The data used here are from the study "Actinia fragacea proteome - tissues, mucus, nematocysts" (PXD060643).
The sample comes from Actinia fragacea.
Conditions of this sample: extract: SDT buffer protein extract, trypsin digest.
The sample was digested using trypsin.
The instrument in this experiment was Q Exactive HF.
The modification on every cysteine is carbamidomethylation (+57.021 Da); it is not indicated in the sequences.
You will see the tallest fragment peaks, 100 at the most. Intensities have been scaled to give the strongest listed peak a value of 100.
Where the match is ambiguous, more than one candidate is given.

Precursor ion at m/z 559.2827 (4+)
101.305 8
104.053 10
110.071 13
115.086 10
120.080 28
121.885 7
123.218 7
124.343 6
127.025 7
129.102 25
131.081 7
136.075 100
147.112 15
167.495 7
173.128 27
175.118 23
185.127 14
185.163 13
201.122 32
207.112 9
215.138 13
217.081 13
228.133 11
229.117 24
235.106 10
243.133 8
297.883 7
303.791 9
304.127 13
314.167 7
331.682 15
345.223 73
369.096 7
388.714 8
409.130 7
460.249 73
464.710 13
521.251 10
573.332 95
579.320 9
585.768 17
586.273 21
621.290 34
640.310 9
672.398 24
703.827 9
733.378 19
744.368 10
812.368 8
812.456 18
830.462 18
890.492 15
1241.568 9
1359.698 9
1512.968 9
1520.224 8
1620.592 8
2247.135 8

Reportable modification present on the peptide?
Yes. On the peptide: oxidation on M6.

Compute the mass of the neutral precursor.
Using (m/z − 1.00728) × 4, the mass is 2233.102 Da.

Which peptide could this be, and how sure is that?
KHEAIM(ox)SDLEAYGTVIDGLR, probability 0.99

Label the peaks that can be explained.
imm(Y) at 136.075 | y_5 at 573.332 | y_3 at 345.223 | y_4 at 460.249 | b_11^2 at 621.290 | internal TV at 201.122 | internal TV-CO at 173.128 | internal DL at 229.117 | y_6 at 672.398 | y_1 at 175.118 | b_10^2 M+1 at 586.273 | y_8 at 830.462 | y_8-H2O at 812.456 | b_10^2 at 585.768 | internal AI at 185.127 | internal LE-CO at 215.138 | imm(H) at 110.071 | b_8^2 at 464.710 | internal AY at 235.106 | imm(M) at 104.053 | b_9^2 at 521.251 | b_5 at 579.320 | internal AY-CO at 207.112 | b_11 at 1241.568 | internal LE at 243.133 | internal EAI at 314.167